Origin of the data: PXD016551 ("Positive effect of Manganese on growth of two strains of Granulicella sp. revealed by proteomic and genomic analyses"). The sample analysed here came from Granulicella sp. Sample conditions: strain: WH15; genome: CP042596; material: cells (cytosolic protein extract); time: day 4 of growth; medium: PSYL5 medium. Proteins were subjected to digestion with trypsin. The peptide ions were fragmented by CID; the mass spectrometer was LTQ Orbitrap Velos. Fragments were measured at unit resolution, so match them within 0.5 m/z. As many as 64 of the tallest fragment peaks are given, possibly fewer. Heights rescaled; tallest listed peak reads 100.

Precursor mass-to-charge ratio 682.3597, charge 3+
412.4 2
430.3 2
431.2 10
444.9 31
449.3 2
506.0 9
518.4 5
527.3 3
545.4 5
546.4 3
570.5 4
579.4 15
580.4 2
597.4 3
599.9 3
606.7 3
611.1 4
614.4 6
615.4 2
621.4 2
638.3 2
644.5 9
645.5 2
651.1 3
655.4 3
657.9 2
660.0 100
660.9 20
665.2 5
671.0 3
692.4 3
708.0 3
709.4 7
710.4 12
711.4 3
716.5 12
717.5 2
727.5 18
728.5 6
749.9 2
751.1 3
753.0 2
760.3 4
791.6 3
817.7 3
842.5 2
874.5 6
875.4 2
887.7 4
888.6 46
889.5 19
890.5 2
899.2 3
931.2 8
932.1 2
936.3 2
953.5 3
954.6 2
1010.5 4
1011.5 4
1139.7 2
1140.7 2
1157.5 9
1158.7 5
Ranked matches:
1. AILNDSLPEGMPYVN[+0.9840]GLLK (prob. 0.95)
Elemental formula: C92H149N21O29S | Theoretical neutral mass: 2044.0551 Da | Intensity explained: 47% | Cleavages seen: 8 of 18 | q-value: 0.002 | Protein match: DNA-directed RNA polymerase subunit beta' (rpoC, A0A4Q0T5L3) | Protein positions: 589-607 | Observed mass: 2044.057 Da | Stretches of unproven order: A1-I2, N4-S6, P8-E9, M11-Y13, N15-K19
Fragment ions: 506.0 b10++, 518.4 y9++, 545.4 y5, 597.4 b6-NH3, 614.4 b6, 615.4 b6 M+1, 644.5 y6, 645.5 y6 M+1, 660.0 y12++, 709.4 b7-H2O, 710.4 b7-NH3, 711.4 b7-NH3 M+1, 716.5 y13++, 727.5 b7, 728.5 b7 M+1, 874.5 y16++, 931.2 y17++, 953.5 b9, 954.6 b9 M+1, 1010.5 b10